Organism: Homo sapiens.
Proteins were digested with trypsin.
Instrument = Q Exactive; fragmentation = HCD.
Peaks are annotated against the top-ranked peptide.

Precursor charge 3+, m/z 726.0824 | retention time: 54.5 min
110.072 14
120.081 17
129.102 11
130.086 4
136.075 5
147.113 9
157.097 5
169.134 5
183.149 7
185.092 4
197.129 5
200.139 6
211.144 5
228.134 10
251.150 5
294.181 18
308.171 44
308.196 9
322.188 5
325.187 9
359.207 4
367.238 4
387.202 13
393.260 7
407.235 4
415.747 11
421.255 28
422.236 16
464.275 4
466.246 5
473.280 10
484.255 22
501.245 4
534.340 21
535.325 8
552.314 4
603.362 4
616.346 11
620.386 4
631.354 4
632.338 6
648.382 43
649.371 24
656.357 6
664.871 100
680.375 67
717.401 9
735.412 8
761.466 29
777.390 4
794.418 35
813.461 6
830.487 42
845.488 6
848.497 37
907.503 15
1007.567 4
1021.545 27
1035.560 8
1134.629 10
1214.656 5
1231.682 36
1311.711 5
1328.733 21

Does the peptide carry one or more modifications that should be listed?
Affirmative: oxidation to kynurenine on W17.

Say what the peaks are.
110.072 H immonium | 120.081 F immonium | 129.102 y1-H2O | 130.086 y1-NH3 | 147.113 y1 | 157.097 internal-SP-CO | 169.134 internal-PV-CO | 183.149 internal-PL-CO | 185.092 internal-SP | 197.129 internal-PV | 200.139 internal-LN-CO | 211.144 internal-PL | 228.134 internal-LN | 251.150 internal-HI | 294.181 y2 | 308.171 b3 | 308.196 internal-PPL | 322.188 internal-AHI | 325.187 internal-PLN | 387.202 internal-PVW(kyn) | 393.260 a4 | 415.747 b8-H2O(2+) | 421.255 b4 | 422.236 internal-PPLN | 464.275 b9-H2O(2+) | 466.246 y3-H2O | 473.280 b9(2+) | 484.255 y3 | 501.245 internal-NPVW(kyn) | 534.340 b5 | 535.325 internal-PPLNL | 552.314 internal-PLNLN | 616.346 y10(2+) | 620.386 a6 | 631.354 b6-NH3 | 648.382 b6 | 649.371 internal-PPLNLN | 656.357 y11-NH3(2+) | 664.871 y11(2+) | 680.375 y5 | 761.466 b7 | 777.390 y6-NH3 | 794.418 y6 | 830.487 b8-H2O | 848.497 b8 | 907.503 y7 | 1021.545 y8 | 1134.629 y9 | 1214.656 y10-NH3 | 1231.682 y10 | 1311.711 y11-NH3 | 1328.733 y11

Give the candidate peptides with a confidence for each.
VAHILNISPPLNLNPVW(kyn)FK
Certainty: 0.90

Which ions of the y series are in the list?
y1, y2, y3, y5, y6, y7, y8, y9, y10 and y11.